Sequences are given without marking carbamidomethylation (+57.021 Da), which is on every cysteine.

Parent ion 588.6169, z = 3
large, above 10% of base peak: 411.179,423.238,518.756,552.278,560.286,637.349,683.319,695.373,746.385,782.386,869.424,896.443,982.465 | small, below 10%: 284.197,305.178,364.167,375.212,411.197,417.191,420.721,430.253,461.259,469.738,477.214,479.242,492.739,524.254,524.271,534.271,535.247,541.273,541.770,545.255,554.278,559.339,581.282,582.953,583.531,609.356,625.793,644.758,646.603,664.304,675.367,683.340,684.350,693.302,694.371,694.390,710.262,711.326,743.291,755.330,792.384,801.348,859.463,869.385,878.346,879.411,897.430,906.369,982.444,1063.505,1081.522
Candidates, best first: unidentified
Observed mass: 1762.829 Da

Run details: Species of origin: Mus musculus. The protease here was trypsin. Setup: Q Exactive HF, CID.